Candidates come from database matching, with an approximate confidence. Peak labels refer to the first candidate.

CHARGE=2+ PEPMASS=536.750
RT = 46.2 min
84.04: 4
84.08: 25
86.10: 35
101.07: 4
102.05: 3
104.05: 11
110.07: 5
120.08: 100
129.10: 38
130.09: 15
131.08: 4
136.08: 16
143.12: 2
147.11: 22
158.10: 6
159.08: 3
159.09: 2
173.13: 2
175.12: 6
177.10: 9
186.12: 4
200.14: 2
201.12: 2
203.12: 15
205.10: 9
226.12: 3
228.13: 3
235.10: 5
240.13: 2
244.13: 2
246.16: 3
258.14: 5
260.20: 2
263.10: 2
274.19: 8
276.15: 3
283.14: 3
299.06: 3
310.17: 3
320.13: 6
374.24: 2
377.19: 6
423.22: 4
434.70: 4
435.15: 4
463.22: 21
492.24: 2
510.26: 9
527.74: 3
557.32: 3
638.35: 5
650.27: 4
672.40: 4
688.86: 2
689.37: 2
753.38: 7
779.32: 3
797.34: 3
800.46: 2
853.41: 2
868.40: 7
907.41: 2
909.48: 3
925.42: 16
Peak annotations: [(147.11, "y1 +K"), (276.15, "y2 +E"), (423.22, "y3 +F"), (510.26, "y4 +S"), (638.35, "y5 +K"), (753.38, "y6 +D"), (377.19, "y6(2+)"), (868.40, "y7 +D"), (434.70, "y7(2+)"), (925.42, "y8 +G"), (463.22, "y8(2+)"), (205.10, "b2 +FG"), (320.13, "b3 +D"), (435.15, "b4 +D"), (650.27, "b6 +KS"), (797.34, "b7 +F"), (129.10, "y1-H2O"), (130.09, "y1-NH3"), (258.14, "y2-H2O"), (492.24, "y4-H2O"), (907.41, "y8-H2O"), (177.10, "a2"), (527.74, "precursor-H2O(2+)"), (235.10, "int SF"), (244.13, "int DK"), (84.04, "imm E-H2O"), (84.08, "imm K-NH3"), (102.05, "imm E"), (120.08, "imm F")]
Hits:
1. FGDDKSFEK	almost certain
Mods: none
Chemical formula: C48H69N11O17
Calculated mass: 1071.4873 Da
Matched intensity: 66%
Cleavages seen: 8 of 8
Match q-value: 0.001
Neutral mass: 1071.485 Da
Cleavage: one end was not made by the enzyme
Residues the ladder does not order: none

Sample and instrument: In terms of species, the sample is from Maribacter sp. MAR_2009_72. Conditions of this sample: strain: MAR_2009_72 (DSM 29384); material: cells; medium: HaHa_100V with 0.3 g/L casamino acids; treatment: galactose; dose: 2 g/L; time: harvest at OD600 0.25. Peptides were produced with trypsin as the protease. MS instrument: Q Exactive HF | fragmentation: HCD.